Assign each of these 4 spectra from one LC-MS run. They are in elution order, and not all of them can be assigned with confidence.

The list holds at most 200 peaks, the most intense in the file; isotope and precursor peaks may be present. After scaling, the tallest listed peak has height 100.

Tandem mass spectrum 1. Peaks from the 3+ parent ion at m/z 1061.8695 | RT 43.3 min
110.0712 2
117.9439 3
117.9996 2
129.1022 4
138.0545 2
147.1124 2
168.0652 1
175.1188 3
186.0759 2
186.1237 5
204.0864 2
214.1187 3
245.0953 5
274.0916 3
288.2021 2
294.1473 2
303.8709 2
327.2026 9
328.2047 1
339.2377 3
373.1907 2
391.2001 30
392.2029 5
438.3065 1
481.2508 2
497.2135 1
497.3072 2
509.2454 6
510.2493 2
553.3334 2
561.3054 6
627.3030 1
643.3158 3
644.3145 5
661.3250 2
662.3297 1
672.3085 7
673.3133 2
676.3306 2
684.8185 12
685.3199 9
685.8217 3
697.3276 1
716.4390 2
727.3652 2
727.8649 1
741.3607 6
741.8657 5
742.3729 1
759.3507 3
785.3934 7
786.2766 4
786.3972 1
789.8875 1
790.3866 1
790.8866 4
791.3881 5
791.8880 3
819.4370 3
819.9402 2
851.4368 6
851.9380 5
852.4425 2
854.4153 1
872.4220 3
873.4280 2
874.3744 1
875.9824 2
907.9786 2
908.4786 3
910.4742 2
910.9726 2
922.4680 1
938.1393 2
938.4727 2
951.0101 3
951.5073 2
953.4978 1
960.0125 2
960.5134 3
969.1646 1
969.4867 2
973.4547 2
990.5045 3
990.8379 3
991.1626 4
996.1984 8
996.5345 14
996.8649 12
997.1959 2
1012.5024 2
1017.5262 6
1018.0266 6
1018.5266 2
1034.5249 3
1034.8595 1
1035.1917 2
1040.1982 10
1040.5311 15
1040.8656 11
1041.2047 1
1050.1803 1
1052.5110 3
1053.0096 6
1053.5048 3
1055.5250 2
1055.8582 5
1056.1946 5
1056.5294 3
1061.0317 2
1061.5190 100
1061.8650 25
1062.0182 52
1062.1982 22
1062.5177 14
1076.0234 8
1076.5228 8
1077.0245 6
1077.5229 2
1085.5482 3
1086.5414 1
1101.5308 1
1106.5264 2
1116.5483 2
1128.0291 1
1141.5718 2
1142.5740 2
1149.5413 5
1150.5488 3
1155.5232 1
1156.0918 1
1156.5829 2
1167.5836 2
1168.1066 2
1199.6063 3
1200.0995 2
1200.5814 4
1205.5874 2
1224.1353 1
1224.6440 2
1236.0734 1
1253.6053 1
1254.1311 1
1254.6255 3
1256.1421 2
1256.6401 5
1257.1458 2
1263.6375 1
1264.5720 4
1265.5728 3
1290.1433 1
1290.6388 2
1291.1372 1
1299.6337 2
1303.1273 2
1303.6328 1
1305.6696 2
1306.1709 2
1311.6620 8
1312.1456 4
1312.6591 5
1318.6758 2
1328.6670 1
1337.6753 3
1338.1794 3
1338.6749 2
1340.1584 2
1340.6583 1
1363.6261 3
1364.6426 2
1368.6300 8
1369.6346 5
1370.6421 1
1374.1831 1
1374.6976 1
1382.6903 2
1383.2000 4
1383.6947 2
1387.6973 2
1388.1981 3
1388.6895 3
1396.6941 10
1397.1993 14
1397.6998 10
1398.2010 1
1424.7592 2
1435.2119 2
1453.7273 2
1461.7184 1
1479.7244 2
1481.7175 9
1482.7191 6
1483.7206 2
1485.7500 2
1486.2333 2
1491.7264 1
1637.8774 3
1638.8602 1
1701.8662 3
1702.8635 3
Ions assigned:
H immonium 110.0712
y1-H2O 129.1022
y1 147.1124
a2 186.1237
b2 214.1187
y2 294.1473
y3-CH4SO 327.2026
y3-CH4SO isotope 328.2047
int(PLK) 339.2377
y3-H2O 373.1907
y3 391.2001
y3 isotope 392.2029
int(PLKV) 438.3065
a5 481.2508
int(PFHD) 497.2135
y5-CH4SO 497.3072
b5 509.2454
b5 isotope 510.2493
y5 561.3054
b11²⁺ 627.3030
a6 644.3145
b6 672.3085
b6 isotope 673.3133
y6 676.3306
b12²⁺ 684.8185
b12²⁺ isotope 685.3199
b12²⁺ 2nd isotope 685.8217
b13²⁺ 741.3607
b13²⁺ isotope 741.8657
b13²⁺ 2nd isotope 742.3729
b7 785.3934
b7 isotope 786.3972
b14²⁺ 789.8875
b14²⁺ isotope 790.3866
b14²⁺ 2nd isotope 790.8866
b14²⁺ 3rd isotope 791.3881
b8-H2O 854.4153
b8 872.4220
b8 isotope 873.4280
b16²⁺ 910.4742
b16²⁺ isotope 910.9726
b17-H2O²⁺ 951.0101
b17-H2O²⁺ isotope 951.5073
b17²⁺ 960.0125
b17²⁺ isotope 960.5134
parent-NH3³⁺ 1055.5250
parent-NH3³⁺ isotope 1055.8582
parent-NH3³⁺ 2nd isotope 1056.1946
parent-NH3³⁺ 3rd isotope 1056.5294
y10-CH4SO 1085.5482
b10 1116.5483
y10 1149.5413
y10 isotope 1150.5488
b11 1253.6053
y23-NH3²⁺ 1328.6670
b12 1368.6300
b12 isotope 1369.6346
b12 2nd isotope 1370.6421
b25-NH3²⁺ 1387.6973
b25-NH3²⁺ isotope 1388.1981
b25-NH3²⁺ 2nd isotope 1388.6895
y24-H2O²⁺ 1396.6941
y24-H2O²⁺ isotope 1397.1993
y24-H2O²⁺ 2nd isotope 1397.6998
y24-H2O²⁺ 3rd isotope 1398.2010
a13 1453.7273
b13 1481.7175
b13 isotope 1482.7191
b13 2nd isotope 1483.7206
First choice: NVTGHYISPFHDIPLKVNSKEEN(deam)GIPM(ox)K isolated at M+2 [highly likely]
Protein match: Inorganic pyrophosphatase 2, mitochondrial (PPA2, Q9H2U2); Protein positions: 54-81

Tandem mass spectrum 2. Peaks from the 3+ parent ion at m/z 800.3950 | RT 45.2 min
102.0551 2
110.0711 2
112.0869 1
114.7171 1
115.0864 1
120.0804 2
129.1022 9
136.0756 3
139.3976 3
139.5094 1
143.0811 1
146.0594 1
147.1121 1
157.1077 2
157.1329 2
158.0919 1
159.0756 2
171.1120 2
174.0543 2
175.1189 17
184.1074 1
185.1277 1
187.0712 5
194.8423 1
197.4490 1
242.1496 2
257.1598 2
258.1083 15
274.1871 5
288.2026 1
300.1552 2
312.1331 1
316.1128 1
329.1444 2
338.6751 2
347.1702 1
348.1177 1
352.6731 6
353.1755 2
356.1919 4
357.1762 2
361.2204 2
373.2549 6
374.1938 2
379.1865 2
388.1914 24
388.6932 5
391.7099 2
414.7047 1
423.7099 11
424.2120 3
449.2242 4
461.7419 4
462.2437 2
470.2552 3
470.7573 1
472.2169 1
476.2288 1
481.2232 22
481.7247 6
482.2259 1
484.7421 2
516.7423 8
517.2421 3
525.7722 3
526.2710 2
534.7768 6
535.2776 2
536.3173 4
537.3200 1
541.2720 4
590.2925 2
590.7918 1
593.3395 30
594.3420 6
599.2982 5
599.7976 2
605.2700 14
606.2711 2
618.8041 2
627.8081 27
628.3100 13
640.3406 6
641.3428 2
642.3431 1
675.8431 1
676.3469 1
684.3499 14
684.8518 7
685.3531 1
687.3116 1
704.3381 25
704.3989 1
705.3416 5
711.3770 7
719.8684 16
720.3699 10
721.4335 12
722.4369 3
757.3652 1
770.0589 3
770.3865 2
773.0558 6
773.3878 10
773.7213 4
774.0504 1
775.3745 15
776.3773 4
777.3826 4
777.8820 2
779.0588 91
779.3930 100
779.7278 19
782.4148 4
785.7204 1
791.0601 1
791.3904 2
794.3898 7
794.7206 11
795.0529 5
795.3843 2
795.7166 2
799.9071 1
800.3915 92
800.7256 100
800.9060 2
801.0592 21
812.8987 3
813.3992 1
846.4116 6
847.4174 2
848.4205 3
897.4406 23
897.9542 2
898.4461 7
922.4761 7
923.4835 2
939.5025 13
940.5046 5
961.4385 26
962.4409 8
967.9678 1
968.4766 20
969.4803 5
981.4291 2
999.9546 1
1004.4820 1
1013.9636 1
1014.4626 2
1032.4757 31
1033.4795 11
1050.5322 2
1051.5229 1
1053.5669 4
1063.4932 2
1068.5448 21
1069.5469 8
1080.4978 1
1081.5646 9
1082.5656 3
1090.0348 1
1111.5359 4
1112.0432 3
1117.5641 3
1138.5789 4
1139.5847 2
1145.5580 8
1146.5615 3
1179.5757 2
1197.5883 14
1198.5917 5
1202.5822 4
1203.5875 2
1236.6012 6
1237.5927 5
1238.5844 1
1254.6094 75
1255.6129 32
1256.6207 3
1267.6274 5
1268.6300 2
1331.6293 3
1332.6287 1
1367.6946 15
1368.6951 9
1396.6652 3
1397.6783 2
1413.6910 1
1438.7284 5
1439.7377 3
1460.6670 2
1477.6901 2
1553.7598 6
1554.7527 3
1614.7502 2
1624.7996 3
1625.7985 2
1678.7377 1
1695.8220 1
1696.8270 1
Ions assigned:
E immonium 102.0551
R-NH3 immonium 112.0869
int(AA-CO) 115.0864
Y immonium 136.0756
int(AA) 143.0811
y1-H2O 157.1077
int(AL-CO) 157.1329
y1-NH3 158.0919
int(AD-CO) 159.0756
int(VA) 171.1120
y1 175.1189
int(AL) 185.1277
int(AD) 187.0712
int(VAA) 242.1496
y2-NH3 257.1598
int(AAD) 258.1083
y2 274.1871
int(EVA) 300.1552
int(GEE) 316.1128
int(AADA) 329.1444
int(W(diox)K) 347.1702
int(EW(diox)) 348.1177
b6²⁺ 352.6731
b6²⁺ isotope 353.1755
int(VAAD) 357.1762
y6²⁺ 361.2204
y3 373.2549
b7-H2O²⁺ 379.1865
b7²⁺ 388.1914
b7²⁺ isotope 388.6932
b8-H2O²⁺ 414.7047
b8²⁺ 423.7099
b8²⁺ isotope 424.2120
y7-NH3²⁺ 461.7419
y7-NH3²⁺ isotope 462.2437
y7²⁺ 470.2552
y7²⁺ isotope 470.7573
b9-H2O²⁺ 472.2169
b4 476.2288
b9²⁺ 481.2232
b9²⁺ isotope 481.7247
b9²⁺ 2nd isotope 482.2259
b10²⁺ 516.7423
b10²⁺ isotope 517.2421
y8-H2O²⁺ 525.7722
y8-H2O²⁺ isotope 526.2710
y8²⁺ 534.7768
y8²⁺ isotope 535.2776
y4 536.3173
y4 isotope 537.3200
b5-CH4SO 541.2720
y9-H2O²⁺ 590.2925
y9-H2O²⁺ isotope 590.7918
y5 593.3395
y5 isotope 594.3420
y9²⁺ 599.2982
y9²⁺ isotope 599.7976
b5 605.2700
b5 isotope 606.2711
y10-H2O²⁺ 618.8041
y10²⁺ 627.8081
y10²⁺ isotope 628.3100
b6-CH4SO 640.3406
b6-CH4SO isotope 641.3428
b6-CH4SO 2nd isotope 642.3431
y11-NH3²⁺ 675.8431
a6 676.3469
y11²⁺ 684.3499
y11²⁺ isotope 684.8518
y11²⁺ 2nd isotope 685.3531
b6-NH3 687.3116
b6 704.3381
b6 isotope 705.3416
b7-CH4SO 711.3770
y12²⁺ 719.8684
y12²⁺ isotope 720.3699
y6 721.4335
y6 isotope 722.4369
b7-H2O 757.3652
b7 775.3745
b7 isotope 776.3773
y13²⁺ 777.3826
y13²⁺ isotope 777.8820
parent-CH4SO³⁺ 779.0588
parent-CH4SO³⁺ isotope 779.3930
parent-CH4SO³⁺ 2nd isotope 779.7278
b8-CH4SO 782.4148
parent-H2O³⁺ 794.3898
parent-NH3³⁺ 794.7206
parent-NH3³⁺ isotope 795.0529
parent-NH3³⁺ 2nd isotope 795.3843
parent-NH3³⁺ 3rd isotope 795.7166
parent³⁺ 800.3915
parent³⁺ isotope 800.7256
parent³⁺ 2nd isotope 801.0592
y14²⁺ 812.8987
y14²⁺ isotope 813.3992
b8 846.4116
b8 isotope 847.4174
y15²⁺ 848.4205
b9-CH4SO 897.4406
y16²⁺ 897.9542
b9-CH4SO isotope 898.4461
y7-NH3 922.4761
y7-NH3 isotope 923.4835
y7 939.5025
y7 isotope 940.5046
b9 961.4385
b9 isotope 962.4409
b10-CH4SO 968.4766
b10-CH4SO isotope 969.4803
y18-NH3²⁺ 1004.4820
b18²⁺ 1013.9636
b10-H2O 1014.4626
b10 1032.4757
b10 isotope 1033.4795
y8-H2O 1050.5322
y8-NH3 1051.5229
b19²⁺ 1063.4932
y8 1068.5448
y8 isotope 1069.5469
b11-CH4SO 1081.5646
b11-CH4SO isotope 1082.5656
a11 1117.5641
b12-CH4SO 1138.5789
b12-CH4SO isotope 1139.5847
b11 1145.5580
b11 isotope 1146.5615
y9-H2O 1179.5757
y9 1197.5883
y9 isotope 1198.5917
b12 1202.5822
b12 isotope 1203.5875
y10-H2O 1236.6012
y10 1254.6094
y10 isotope 1255.6129
y10 2nd isotope 1256.6207
b13-CH4SO 1267.6274
b13-CH4SO isotope 1268.6300
b13 1331.6293
b13 isotope 1332.6287
y11 1367.6946
y11 isotope 1368.6951
b14-CH4SO 1396.6652
b14-CH4SO isotope 1397.6783
y12 1438.7284
y12 isotope 1439.7377
b14 1460.6670
y13 1553.7598
y13 isotope 1554.7527
y14 1624.7996
y14 isotope 1625.7985
b15 1678.7377
y15 1695.8220
y15 isotope 1696.8270
First choice: RM(ox)ATEVAADALGEEW(diox)KGYVVR [highly likely]
Error: +1.9 ppm; Protein match: Small ribosomal subunit protein eS6 (RPS6, P62753); Protein positions: 31-51

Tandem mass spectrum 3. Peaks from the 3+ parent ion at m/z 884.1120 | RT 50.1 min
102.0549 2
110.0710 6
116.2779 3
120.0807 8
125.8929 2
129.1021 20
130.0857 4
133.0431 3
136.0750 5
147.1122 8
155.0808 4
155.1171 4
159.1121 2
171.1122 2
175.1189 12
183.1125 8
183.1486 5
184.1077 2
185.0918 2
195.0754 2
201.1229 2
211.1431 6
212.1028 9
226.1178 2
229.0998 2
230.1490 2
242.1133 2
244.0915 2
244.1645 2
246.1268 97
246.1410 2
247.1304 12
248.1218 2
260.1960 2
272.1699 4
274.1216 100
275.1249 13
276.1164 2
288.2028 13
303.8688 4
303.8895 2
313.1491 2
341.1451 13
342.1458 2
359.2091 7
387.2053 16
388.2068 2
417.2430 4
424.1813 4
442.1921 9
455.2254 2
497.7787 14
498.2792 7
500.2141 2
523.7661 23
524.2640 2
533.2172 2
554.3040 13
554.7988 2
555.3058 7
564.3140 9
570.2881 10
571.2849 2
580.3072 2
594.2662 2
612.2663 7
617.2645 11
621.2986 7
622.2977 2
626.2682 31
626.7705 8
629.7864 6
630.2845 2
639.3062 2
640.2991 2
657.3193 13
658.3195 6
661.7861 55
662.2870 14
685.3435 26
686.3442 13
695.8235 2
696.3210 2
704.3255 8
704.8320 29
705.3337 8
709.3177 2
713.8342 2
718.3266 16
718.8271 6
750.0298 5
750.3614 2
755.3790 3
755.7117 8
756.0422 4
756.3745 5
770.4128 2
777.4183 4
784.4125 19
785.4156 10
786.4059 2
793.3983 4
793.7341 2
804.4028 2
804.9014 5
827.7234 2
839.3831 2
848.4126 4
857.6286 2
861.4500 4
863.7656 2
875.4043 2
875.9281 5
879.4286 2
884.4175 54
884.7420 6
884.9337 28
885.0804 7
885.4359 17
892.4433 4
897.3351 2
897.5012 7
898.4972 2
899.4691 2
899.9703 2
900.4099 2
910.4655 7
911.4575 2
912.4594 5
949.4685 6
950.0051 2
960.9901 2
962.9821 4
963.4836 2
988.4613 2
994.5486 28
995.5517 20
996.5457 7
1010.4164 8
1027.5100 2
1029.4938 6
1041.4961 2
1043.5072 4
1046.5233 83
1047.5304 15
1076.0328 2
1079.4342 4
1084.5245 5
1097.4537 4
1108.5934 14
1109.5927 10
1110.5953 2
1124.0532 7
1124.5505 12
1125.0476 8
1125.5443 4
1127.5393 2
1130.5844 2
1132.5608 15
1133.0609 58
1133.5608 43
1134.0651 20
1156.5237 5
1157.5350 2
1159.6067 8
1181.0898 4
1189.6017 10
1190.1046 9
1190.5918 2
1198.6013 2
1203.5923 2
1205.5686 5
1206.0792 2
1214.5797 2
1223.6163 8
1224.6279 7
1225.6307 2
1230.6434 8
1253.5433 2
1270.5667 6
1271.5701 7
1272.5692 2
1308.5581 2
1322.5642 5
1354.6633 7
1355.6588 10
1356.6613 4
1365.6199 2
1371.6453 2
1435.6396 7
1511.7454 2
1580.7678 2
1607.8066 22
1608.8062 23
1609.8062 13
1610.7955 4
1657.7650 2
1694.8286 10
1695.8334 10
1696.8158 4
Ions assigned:
E immonium 102.0549
H immonium 110.0710
a1 133.0431
y1 175.1189
int(SPG) 242.1133
a2 246.1268
a2 isotope 247.1304
b2 274.1216
b2 isotope 275.1249
y2 288.2028
int(PNE) 341.1451
int(PNE) isotope 342.1458
a3 359.2091
b3 387.2053
b3 isotope 388.2068
y3 417.2430
int(PNET) 442.1921
y8²⁺ 497.7787
y8²⁺ isotope 498.2792
int(PGVMD) 500.2141
y4 554.3040
y9²⁺ 554.7988
y4 isotope 555.3058
int(PNETK) 570.2881
int(PNETKS) 657.3193
int(PNETKS) isotope 658.3195
y5 685.3435
y5 isotope 686.3442
y20³⁺ 755.3790
y20³⁺ isotope 755.7117
y20³⁺ 2nd isotope 756.0422
y20³⁺ 3rd isotope 756.3745
y6 784.4125
y6 isotope 785.4156
y14²⁺ 804.4028
y7 897.5012
y7 isotope 898.4972
y8 994.5486
y8 isotope 995.5517
y9 1108.5934
y9 isotope 1109.5927
y9 2nd isotope 1110.5953
y20-NH3²⁺ 1124.0532
y20-NH3²⁺ isotope 1124.5505
y20-NH3²⁺ 2nd isotope 1125.0476
y20-NH3²⁺ 3rd isotope 1125.5443
y20²⁺ 1132.5608
y10 1223.6163
y10 isotope 1224.6279
y10 2nd isotope 1225.6307
y11 1354.6633
y11 isotope 1355.6588
y11 2nd isotope 1356.6613
y14 1607.8066
y14 isotope 1608.8062
y14 2nd isotope 1609.8062
y15 1694.8286
y15 isotope 1695.8334
First choice: C(cam)IIPNETKSPGVMDNPLVMHQ(deam)LR [almost certain]
Error: +2.4 ppm; Protein match: Myosin-7 (MYH7, P12883); Protein positions: 672-694

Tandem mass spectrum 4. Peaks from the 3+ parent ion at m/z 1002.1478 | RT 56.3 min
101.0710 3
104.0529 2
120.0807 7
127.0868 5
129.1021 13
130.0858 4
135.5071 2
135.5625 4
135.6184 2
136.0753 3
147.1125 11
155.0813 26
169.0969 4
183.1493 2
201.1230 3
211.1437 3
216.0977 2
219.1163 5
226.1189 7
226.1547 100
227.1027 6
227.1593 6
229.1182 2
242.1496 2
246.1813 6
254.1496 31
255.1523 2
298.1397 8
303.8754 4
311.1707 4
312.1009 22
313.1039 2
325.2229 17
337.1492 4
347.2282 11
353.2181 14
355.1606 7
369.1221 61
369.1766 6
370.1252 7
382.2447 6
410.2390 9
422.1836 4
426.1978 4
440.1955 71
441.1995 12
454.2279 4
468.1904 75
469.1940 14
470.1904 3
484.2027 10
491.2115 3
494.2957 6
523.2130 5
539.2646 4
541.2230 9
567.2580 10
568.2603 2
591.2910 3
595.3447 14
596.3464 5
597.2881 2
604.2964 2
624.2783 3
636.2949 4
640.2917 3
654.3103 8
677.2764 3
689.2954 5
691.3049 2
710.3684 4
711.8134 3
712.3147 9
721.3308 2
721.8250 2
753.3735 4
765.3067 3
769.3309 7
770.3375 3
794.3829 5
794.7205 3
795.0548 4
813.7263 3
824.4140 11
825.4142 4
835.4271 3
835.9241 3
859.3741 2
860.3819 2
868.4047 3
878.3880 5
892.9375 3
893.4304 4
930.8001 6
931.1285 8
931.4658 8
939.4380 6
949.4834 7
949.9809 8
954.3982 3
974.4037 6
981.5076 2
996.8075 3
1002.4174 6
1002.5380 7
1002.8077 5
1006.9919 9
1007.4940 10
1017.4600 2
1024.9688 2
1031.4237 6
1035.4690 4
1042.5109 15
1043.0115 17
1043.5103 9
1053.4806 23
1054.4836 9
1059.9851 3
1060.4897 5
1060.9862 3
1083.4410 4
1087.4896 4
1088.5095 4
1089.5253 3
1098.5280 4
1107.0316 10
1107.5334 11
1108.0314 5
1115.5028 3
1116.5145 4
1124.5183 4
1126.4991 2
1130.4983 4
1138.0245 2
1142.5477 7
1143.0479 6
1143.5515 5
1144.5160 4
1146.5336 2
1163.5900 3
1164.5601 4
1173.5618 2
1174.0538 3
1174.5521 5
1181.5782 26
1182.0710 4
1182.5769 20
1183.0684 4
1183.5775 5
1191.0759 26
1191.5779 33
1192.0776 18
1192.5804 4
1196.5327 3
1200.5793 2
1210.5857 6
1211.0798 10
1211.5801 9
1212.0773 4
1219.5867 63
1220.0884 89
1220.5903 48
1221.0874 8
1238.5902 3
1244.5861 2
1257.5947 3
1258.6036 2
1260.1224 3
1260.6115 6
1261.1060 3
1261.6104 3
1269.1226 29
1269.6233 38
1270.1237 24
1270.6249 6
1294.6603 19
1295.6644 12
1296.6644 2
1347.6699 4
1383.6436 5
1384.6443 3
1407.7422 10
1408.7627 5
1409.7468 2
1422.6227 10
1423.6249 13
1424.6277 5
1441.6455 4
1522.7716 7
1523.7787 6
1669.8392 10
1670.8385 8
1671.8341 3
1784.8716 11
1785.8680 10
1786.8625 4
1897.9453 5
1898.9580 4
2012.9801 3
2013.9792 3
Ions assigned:
F immonium 120.0807
int(PG-CO) 127.0868
y1-H2O 129.1021
y1-NH3 130.0858
y1 147.1125
int(PG) 155.0813
int(AP) 169.0969
int(TV) 201.1230
int(APG) 226.1189
int(DI) 229.1182
y2 246.1813
int(PGV) 254.1496
int(PGV) isotope 255.1523
int(PAE) 298.1397
b3 312.1009
b3 isotope 313.1039
y3 347.2282
int(PGVV) 353.2181
int(GPAE) 355.1606
b4 369.1221
int(PAEA) 369.1766
b4 isotope 370.1252
int(PGVVG) 410.2390
a5 440.1955
a5 isotope 441.1995
b5 468.1904
b5 isotope 469.1940
int(PAEAD) 484.2027
int(DIDF) 491.2115
y4 494.2957
a6 539.2646
b6 567.2580
b6 isotope 568.2603
y10²⁺ 591.2910
y5 595.3447
y5 isotope 596.3464
int(PAEADI) 597.2881
b7 624.2783
y6 710.3684
b8 721.3308
y13-NH3²⁺ 753.3735
y7 824.4140
y7 isotope 825.4142
y14²⁺ 835.4271
y14²⁺ isotope 835.9241
y15²⁺ 892.9375
y26³⁺ 930.8001
y26³⁺ isotope 931.1285
y26³⁺ 2nd isotope 931.4658
y8 939.4380
y16²⁺ 949.4834
y16²⁺ isotope 949.9809
y17²⁺ 1006.9919
y17²⁺ isotope 1007.4940
y9-H2O 1035.4690
y18²⁺ 1042.5109
y18²⁺ isotope 1043.0115
y18²⁺ 2nd isotope 1043.5103
y9 1053.4806
y9 isotope 1054.4836
y19-NH3²⁺ 1098.5280
y19²⁺ 1107.0316
y19²⁺ isotope 1107.5334
y19²⁺ 2nd isotope 1108.0314
y20²⁺ 1142.5477
y20²⁺ isotope 1143.0479
y20²⁺ 2nd isotope 1143.5515
y10-NH3 1164.5601
y10 1181.5782
y10 isotope 1182.5769
y10 2nd isotope 1183.5775
y21²⁺ 1191.0759
y21²⁺ isotope 1191.5779
y21²⁺ 2nd isotope 1192.0776
y21²⁺ 3rd isotope 1192.5804
b23-H2O²⁺ 1196.5327
y22-H2O²⁺ 1210.5857
y22-NH3²⁺ 1211.0798
y22-NH3²⁺ isotope 1211.5801
y22-NH3²⁺ 2nd isotope 1212.0773
y22²⁺ 1219.5867
y22²⁺ isotope 1220.0884
y22²⁺ 2nd isotope 1220.5903
y22²⁺ 3rd isotope 1221.0874
y23-H2O²⁺ 1260.1224
y23-NH3²⁺ 1260.6115
y23-NH3²⁺ isotope 1261.1060
y23-NH3²⁺ 2nd isotope 1261.6104
y23²⁺ 1269.1226
y23²⁺ isotope 1269.6233
y23²⁺ 2nd isotope 1270.1237
y23²⁺ 3rd isotope 1270.6249
y11 1294.6603
y11 isotope 1295.6644
y11 2nd isotope 1296.6644
y12 1407.7422
y13 1522.7716
y13 isotope 1523.7787
y14 1669.8392
y14 isotope 1670.8385
y14 2nd isotope 1671.8341
y15 1784.8716
y15 isotope 1785.8680
y15 2nd isotope 1786.8625
y16 1897.9453
y16 isotope 1898.9580
y17 2012.9801
y17 isotope 2013.9792
First choice: C(pyrocam)APGVVGPAEADIDFDIIKNDNDTFTVK [more likely than not]

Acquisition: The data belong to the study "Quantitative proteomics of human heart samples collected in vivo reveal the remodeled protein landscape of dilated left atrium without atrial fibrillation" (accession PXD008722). The biological material was derived from Homo sapiens. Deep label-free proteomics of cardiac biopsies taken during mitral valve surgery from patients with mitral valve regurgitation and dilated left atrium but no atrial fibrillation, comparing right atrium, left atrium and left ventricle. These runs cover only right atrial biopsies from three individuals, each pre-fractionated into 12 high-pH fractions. Sample conditions: material: right atrium biopsy; clinical group: mitral valve regurgitation; fraction: 12. Proteolysis was carried out with trypsin. The fragmentation method was HCD, and the measurements were made on Q Exactive.